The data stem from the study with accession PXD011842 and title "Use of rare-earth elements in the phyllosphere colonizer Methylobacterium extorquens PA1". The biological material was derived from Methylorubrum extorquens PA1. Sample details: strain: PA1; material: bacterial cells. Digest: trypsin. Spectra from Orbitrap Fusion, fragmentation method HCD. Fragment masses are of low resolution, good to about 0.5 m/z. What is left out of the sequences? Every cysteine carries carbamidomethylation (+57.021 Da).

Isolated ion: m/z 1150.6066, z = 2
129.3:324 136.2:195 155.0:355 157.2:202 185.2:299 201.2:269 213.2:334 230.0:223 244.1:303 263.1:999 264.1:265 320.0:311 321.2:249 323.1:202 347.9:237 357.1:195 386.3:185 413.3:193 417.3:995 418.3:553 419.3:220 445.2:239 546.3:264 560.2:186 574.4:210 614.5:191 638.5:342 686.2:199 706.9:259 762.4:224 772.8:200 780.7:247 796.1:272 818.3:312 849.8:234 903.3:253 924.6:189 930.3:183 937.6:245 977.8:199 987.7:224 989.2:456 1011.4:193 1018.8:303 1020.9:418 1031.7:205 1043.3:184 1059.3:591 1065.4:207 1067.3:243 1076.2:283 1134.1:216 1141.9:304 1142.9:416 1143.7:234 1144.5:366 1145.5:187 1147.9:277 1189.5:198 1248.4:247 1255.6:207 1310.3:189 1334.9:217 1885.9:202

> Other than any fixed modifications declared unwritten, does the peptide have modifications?
No, none to report.

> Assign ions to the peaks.
263.1: y2+ +PF, 320.0: y3+ +G, 417.3: y4+ +P, 818.3: y7+ +WSK, 1018.8: y9+ +TV, 213.2: b2+ +IV, 413.3: b4+ +LS, 1031.7: b9+, 185.2: a2+, 1141.9: precursor-H2O++, 136.2: imm Y

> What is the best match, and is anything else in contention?
IVLSYIDQVNHTVWSKPGPF (firm, 99%)

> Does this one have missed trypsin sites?
No missed cleavages.

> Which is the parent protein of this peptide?
UDP-N-acetylglucosamine 2-epimerase (TK0001_1609, A0A2N9ALI2), residues 359 to 378.

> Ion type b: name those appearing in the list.
b2, b4 and b9.

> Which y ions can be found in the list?
y2, y3, y4, y7 and y9.